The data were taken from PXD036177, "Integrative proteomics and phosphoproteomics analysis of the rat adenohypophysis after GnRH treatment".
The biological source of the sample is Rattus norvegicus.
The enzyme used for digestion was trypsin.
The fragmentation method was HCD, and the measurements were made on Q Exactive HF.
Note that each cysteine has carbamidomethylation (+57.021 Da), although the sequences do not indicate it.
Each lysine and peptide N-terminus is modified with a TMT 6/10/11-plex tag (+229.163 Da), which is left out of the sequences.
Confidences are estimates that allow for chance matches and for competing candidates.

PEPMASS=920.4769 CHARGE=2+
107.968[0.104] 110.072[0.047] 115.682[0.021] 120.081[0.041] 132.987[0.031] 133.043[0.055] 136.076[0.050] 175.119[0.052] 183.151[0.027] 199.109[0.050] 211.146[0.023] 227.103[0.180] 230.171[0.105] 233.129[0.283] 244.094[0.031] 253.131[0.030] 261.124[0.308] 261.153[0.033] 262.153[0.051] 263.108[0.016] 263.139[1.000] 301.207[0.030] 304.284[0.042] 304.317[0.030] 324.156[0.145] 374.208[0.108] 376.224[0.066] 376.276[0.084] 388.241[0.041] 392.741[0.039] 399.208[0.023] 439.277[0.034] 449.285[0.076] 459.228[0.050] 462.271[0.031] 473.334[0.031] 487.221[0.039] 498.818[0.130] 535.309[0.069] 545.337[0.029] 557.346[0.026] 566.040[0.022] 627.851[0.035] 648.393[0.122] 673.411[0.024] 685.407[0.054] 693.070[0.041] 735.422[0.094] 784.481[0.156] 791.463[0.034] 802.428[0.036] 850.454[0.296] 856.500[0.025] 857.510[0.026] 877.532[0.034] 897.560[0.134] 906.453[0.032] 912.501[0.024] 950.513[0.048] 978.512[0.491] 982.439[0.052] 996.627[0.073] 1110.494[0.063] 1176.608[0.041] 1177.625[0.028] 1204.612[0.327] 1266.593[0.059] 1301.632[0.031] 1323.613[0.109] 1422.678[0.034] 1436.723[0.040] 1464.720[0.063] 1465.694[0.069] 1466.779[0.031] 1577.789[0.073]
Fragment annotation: 120.081 -> immonium F, 136.076 -> immonium Y, 183.151 -> int(LP-CO), 199.109 -> int(PE-CO), 211.146 -> int(LP), 227.103 -> int(PE), 230.171 -> cleaved tag, 233.129 -> int(PY-CO), 244.094 -> int(DQ), 261.124 -> int(PY), 263.139 -> y2, 301.207 -> b1, 324.156 -> int(PEP), 374.208 -> int(PYL), 376.224 -> y3, 388.241 -> b2, 487.221 -> int(PEPY), 535.309 -> b3, 648.393 -> b4, 735.422 -> b5, 850.454 -> b6, 950.513 -> a7, 978.512 -> b7, 1176.608 -> a9, 1204.612 -> b9, 1436.723 -> a11, 1464.720 -> b11, 1577.789 -> b12
Ranked matches:
* ASFLSDQPEPYLPF - 99%
PTMs: only the fixed ones
Monoisotopic mass: 1838.9294 Da
Matched intensity: 65%
Cleavages seen: 10 of 13
Specificity: one end was not made by the enzyme
Order not fixed by the main ion series: P8-E9, P10-Y11, P13-F14